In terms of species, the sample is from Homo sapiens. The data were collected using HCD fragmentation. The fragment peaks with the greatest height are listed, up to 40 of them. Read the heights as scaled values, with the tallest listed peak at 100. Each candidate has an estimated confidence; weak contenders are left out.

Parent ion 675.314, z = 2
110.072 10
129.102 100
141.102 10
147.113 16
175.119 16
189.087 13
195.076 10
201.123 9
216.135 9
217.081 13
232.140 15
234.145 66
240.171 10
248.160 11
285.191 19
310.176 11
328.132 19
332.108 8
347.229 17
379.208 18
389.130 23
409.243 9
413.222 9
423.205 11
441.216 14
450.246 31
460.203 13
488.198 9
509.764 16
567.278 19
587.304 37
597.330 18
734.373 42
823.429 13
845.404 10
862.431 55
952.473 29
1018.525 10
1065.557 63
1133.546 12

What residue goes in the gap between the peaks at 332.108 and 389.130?
The gap comes to 57.022. The residue that fits is glycine (G), residue mass 57.021.

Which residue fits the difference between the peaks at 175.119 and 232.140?
Observed 57.021, residue mass 57.021, matched to glycine (G).

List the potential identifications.
TDDGVQFHAFGR [0.99]

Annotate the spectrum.
- y1, 175.119
- y2, 232.140
- y3, 379.208
- y4, 450.246
- y5, 587.304
- y6, 734.373
- y7, 862.431
- y9, 1018.525
- y9++, 509.764
- y10, 1133.546
- y10++, 567.278
- b2, 217.081
- b3, 332.108
- b4, 389.130
- b5, 488.198
- y7-NH3, 845.404
- y7-NH3++, 423.205
- a2, 189.087
- a5, 460.203
- imm(H), 110.072